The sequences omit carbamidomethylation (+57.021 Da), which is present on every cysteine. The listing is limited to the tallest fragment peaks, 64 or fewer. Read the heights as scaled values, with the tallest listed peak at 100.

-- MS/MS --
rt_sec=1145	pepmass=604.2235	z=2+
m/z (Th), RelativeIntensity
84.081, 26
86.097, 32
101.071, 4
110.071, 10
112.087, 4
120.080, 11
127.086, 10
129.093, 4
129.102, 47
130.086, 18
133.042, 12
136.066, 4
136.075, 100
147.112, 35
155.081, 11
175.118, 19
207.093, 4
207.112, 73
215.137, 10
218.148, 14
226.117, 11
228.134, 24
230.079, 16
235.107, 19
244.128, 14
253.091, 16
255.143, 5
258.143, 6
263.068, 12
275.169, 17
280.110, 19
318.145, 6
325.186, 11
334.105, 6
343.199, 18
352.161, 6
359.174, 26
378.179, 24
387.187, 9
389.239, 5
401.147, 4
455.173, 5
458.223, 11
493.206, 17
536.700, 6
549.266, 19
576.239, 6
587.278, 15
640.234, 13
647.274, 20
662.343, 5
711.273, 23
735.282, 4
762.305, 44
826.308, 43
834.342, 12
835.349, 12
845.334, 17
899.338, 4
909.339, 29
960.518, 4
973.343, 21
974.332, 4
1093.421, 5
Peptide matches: {"AYM[Oxidation]DAM[Oxidation]DCAK": "high, 99%"}
PTMs: oxidation on M3 and oxidation on M6 | Calculated mass: 1206.4355 Da | Intensity explained: 56% | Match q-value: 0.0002 | Protein match: YWHAB_Q_Z (MEDL_42393, A0A8S3TGS3) | Protein's organism: Mytilus edulis | Precursor neutral mass: 1206.432 Da | Stretches of unproven order: A1-Y2
Explained peaks:
m/z 147.112: y1 +K
m/z 218.148: y2 +A
m/z 378.179: y3 +C
m/z 493.206: y4 +D
m/z 640.234: y5 +M[Oxidation]
m/z 711.273: y6 +A
m/z 826.308: y7 +D
m/z 973.343: y8 +M[Oxidation]
m/z 235.107: b2 +AY
m/z 129.102: y1-H2O
m/z 130.086: y1-NH3
m/z 576.239: y5-CH4SO
m/z 647.274: y6-CH4SO
m/z 762.305: y7-CH4SO
m/z 909.339: y8-CH4SO
m/z 318.145: b3-CH4SO
m/z 207.112: a2
m/z 334.105: M[Oxidation]DA internal
m/z 84.081: Imm-K-NH3
m/z 133.042: Imm-C(cam)
m/z 136.075: Imm-Y

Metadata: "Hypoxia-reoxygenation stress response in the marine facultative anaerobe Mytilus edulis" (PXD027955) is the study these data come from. The sample analysed here came from Mytilus edulis. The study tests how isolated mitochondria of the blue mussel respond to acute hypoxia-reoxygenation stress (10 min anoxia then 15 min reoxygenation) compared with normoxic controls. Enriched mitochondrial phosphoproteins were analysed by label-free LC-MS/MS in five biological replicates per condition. Proteolysis: trypsin. The experiment used Q Exactive as its mass spectrometer.